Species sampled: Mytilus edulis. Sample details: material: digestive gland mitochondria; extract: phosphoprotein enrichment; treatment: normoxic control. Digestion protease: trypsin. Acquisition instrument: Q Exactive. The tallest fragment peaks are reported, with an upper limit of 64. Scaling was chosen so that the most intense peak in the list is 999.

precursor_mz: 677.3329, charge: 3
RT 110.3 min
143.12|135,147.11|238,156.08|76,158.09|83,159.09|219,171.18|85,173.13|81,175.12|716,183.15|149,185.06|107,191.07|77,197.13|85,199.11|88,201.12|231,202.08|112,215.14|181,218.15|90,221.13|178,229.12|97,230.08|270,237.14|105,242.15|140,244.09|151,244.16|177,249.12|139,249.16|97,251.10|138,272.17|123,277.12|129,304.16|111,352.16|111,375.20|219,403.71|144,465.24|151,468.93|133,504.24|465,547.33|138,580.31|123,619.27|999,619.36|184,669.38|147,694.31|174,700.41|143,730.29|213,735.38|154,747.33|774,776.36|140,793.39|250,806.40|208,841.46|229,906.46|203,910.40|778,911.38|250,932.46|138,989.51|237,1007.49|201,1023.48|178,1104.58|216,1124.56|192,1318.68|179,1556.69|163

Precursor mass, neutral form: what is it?
2028.977 Da, obtained as 3 × (m/z − 1.00728).

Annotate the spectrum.
175.12 -> y1 +R | 304.16 -> y2 +E | 375.20 -> y3 +A | 504.24 -> y4 +E | 619.27 -> y5 +D | 747.33 -> y6 +Q | 230.08 -> b2 +DN | 694.31 -> b6 | 793.39 -> b7 +V | 906.46 -> b8 +L | 158.09 -> y1-NH3 | 730.29 -> y6-NH3 | 776.36 -> b7-NH3 | 989.51 -> b9-H2O | 202.08 -> a2 | 197.13 -> internal LT-H2O | 201.12 -> internal LD-CO | 215.14 -> internal LT | 229.12 -> internal LD | 237.14 -> internal VH | 244.09 -> internal QD | 352.16 -> internal DVH | 465.24 -> internal LDVH

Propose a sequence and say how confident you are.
{"DNLDVHVLTLYQDEAER": 0.99}

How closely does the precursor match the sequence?
The error is +0.8 ppm relative to the theoretical m/z of 677.3324.

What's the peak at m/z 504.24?
The peak at m/z 504.24 belongs to y4, i.e. the last 4 residues (EAER), charge 1+.